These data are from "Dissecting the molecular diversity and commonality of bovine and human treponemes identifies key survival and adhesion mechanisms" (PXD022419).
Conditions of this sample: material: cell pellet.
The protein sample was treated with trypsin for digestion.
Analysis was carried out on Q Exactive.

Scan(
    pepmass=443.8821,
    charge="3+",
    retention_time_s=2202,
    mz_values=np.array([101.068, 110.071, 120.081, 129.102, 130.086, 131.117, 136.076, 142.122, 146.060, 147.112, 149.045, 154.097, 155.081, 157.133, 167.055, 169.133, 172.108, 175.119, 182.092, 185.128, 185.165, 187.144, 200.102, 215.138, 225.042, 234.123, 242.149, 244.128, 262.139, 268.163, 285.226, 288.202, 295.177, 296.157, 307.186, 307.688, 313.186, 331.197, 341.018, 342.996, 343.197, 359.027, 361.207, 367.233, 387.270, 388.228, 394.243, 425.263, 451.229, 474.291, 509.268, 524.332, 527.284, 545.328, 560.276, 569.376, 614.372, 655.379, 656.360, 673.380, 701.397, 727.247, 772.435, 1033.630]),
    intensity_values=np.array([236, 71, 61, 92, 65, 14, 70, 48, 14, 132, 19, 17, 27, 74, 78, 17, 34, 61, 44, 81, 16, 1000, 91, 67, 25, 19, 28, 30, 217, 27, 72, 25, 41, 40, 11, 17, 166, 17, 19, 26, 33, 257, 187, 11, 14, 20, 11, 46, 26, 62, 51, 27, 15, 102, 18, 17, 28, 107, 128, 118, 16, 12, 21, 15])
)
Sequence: NFYEDHVHIR
Confidence: 90%
Intensity explained: 9%
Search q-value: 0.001
Protein: 4Fe-4S ferredoxin-type domain-containing protein (HMPREF9195_02062, A0AA87TFS3)
Fragment ions: 175.119 y1, 288.202 y2, 425.263 y3, 524.332 y4, 331.197 y5(2+), 234.123 a2, 110.071 H immonium, 120.081 F immonium, 136.076 Y immonium
Looks chimeric with: TLQAIVDK (2+), giving 147.112 y1, 215.138 b2, 262.139 y2, 343.197 b3, 361.207 y3, 474.291 y4, 545.328 y5